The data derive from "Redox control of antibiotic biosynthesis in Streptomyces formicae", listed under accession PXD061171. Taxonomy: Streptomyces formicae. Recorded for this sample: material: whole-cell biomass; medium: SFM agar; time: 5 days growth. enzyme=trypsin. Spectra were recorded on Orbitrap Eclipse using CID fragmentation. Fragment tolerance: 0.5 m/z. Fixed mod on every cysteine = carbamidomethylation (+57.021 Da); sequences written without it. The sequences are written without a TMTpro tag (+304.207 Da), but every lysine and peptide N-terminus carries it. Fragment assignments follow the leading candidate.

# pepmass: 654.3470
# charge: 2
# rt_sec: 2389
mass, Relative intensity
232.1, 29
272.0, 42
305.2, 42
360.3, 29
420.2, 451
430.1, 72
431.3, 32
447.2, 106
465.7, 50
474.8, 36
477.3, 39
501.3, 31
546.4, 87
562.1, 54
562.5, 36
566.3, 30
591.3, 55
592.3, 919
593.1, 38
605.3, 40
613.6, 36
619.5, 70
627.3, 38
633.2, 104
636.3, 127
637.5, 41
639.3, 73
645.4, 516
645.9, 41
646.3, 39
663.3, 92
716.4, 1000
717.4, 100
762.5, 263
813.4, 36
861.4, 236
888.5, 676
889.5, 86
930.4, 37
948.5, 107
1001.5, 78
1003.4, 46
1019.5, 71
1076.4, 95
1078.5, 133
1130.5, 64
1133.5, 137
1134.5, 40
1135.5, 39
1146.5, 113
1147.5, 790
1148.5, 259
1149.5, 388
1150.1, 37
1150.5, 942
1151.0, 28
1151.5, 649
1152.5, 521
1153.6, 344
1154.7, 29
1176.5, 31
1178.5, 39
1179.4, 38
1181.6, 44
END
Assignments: y2 +GR = 232.1, y4 +AG = 360.3, y5 +S = 447.2, y6 +V = 546.4, y8 +AV = 716.4, y10 +GD = 888.5, b1 +D = 420.2, b2 +G = 477.3, b3 +D = 592.3, b4 +A = 663.3, b5 +V = 762.5, b6 +V = 861.4, b7 +S = 948.5, b8 +A = 1019.5, b9 +G = 1076.4, b10 +G = 1133.5, y3-NH3 = 272.0, y5-NH3 = 430.1, y7-H2O = 627.3, y9-H2O = 813.4, b7-H2O = 930.4, b8-H2O = 1001.5, b3 M+1 = 593.1, y8 M+1 = 717.4, y10 M+1 = 889.5, b10 M+1 = 1134.5
ID: DGDAVVSAGGR (firm)
Elemental formula: C47[13C]7H91N15[15N]2O20
Calculated mass: 1306.6802 Da
Precursor error: -0.6 ppm
Explained intensity: 45%
Backbone bonds with an ion: 10 of 10
Protein match: Phosphoribosylamine--glycine ligase (purD, A0A291QBS9)
Measured neutral mass: 1306.679 Da
Stretches of unproven order: none